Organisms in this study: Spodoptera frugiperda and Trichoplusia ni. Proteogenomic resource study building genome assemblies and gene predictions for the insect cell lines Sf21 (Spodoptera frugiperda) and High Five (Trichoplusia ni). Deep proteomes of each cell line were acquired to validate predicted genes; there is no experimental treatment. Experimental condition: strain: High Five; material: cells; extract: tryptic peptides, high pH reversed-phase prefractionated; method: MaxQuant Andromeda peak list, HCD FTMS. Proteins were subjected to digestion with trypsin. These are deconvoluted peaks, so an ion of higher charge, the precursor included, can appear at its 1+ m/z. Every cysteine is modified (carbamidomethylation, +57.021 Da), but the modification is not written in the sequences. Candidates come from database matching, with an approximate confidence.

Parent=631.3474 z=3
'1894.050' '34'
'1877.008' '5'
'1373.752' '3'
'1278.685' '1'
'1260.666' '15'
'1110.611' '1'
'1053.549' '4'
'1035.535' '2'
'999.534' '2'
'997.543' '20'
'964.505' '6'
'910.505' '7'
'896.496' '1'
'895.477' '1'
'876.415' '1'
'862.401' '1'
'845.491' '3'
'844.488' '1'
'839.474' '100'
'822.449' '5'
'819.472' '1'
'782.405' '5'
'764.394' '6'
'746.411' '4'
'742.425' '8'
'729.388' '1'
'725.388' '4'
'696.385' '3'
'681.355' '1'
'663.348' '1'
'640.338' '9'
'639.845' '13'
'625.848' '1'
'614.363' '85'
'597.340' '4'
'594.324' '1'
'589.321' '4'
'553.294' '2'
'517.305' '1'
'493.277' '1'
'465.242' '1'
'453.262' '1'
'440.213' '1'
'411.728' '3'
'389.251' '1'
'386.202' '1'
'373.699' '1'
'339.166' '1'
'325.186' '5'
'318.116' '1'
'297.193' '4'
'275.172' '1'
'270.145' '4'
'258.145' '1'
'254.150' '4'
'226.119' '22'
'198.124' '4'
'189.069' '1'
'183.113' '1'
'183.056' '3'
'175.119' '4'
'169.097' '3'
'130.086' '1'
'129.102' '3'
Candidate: VGPAPATSTLSAPQPQTIR
Confidence: almost certain, 99%
PTMs: none | Mass error: +2.1 ppm | Explained intensity: 75% | Bonds covered: 14 of 18 | Source protein: Transcription initiation factor TFIID subunit 4 isoform X1 (LOC113504292, A0A7E5WNR5) | Taxon: Trichoplusia ni | Measured neutral mass: 1891.020 Da | Order not shown by the fragments: V1-P3, P5-A6, T17-I18
What each peak is: 175.12 -> y1; 389.25 -> y3; 517.31 -> y4; 614.36 -> y5; 742.43 -> y6; 839.47 -> y7; 910.51 -> y8; 997.54 -> y9; 254.15 -> b3; 325.19 -> b4; 493.28 -> b6; 594.32 -> b7; 681.36 -> b8; 782.41 -> b9; 1053.55 -> b12; 597.34 -> y5-NH3; 725.39 -> y6-NH3; 822.45 -> y7-NH3; 411.73 -> y7-NH3^2+; 663.35 -> b8-H2O; 764.39 -> b9-H2O; 964.51 -> b11-H2O; 1035.54 -> b12-H2O; 1260.67 -> b14-H2O; 129.10 -> a2; 297.19 -> a4; 169.10 -> internal-PA; 198.12 -> internal-PQ-CO; 226.12 -> internal-PQ; 270.15 -> internal-PAT